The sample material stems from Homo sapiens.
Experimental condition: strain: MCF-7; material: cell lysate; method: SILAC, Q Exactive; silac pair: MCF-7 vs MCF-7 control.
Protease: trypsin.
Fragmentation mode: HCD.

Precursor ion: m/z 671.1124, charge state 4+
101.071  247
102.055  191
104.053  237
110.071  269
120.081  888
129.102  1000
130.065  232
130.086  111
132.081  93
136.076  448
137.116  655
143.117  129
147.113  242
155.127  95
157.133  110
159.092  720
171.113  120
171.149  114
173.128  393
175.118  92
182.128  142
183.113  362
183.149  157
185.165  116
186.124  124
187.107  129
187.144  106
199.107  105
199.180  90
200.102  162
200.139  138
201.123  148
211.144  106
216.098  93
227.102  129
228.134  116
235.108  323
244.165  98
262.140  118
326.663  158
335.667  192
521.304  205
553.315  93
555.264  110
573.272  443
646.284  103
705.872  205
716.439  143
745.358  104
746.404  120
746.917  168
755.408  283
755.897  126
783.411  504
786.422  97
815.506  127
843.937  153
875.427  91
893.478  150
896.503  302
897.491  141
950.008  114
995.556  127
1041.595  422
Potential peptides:
#1 NRSNTPILVDGKDVMPEVNKVLDK (0.99)
Theoretical neutral mass: 2680.4218 Da | Precursor error: -0.5 ppm | Backbone bonds with an ion: 13 of 23 | Observed mass: 2680.420 Da | Order not fixed by the main ion series: N1-T5, G11-D13, P16-E17, N19-L22
Peak identities:
102.055 imm(E)
104.053 imm(M)
129.102 y1-H2O
130.086 y1-NH3
147.113 y1
262.140 y2
326.663 b6-H2O(2+)
335.667 b6(2+)
521.304 y9(2+)
555.264 b5-H2O
573.272 b5
705.872 b13(2+)
716.439 y6
746.404 b14-H2O(2+)
755.408 b14(2+)
783.411 b7
786.422 y14(2+)
815.506 y7
843.937 y15(2+)
893.478 y16(2+)
896.503 b8
950.008 y17(2+)
995.556 b9
1041.595 y9